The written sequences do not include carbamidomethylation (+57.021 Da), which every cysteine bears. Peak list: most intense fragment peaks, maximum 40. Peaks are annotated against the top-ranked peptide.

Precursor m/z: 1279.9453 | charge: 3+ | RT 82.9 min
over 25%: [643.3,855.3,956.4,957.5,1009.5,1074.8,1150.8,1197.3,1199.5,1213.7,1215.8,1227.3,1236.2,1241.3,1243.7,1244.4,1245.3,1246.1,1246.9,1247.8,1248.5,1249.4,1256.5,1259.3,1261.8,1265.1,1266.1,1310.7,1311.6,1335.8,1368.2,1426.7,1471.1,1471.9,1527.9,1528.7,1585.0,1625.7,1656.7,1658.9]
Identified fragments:
643.3  y5
855.3  y7
956.4  y8
1243.7  y23++
1335.8  y25++
1471.1  y28++
1527.9  y29++
1656.7  y15
Leading candidate: TPSQEQLLAEALAAARGEDDDGVSEAQETPDHAIFR - 90%
Precursor mass error: +1.3 ppm | Intensity explained: 22% | Taxon: Mus musculus | Measured neutral mass: 3836.814 Da | Residues whose order the peaks leave open: T1-L7, A9-A11, L12-A13, A14-D21, G22-E28, P30-D31, H32-R36

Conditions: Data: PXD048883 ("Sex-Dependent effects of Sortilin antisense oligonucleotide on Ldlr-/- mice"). The analysed material came from Mus musculus. Sample conditions: material: aortic arch; genotype: Ldlr knockout; medium: high-fat diet; time: 15 weeks of treatment; treatment: control antisense oligonucleotide (ASO-CT). The digesting enzyme was trypsin. The spectra come from Orbitrap Fusion Lumos, and fragmentation was by CID. MS2 resolution: low (0.5 m/z tolerance).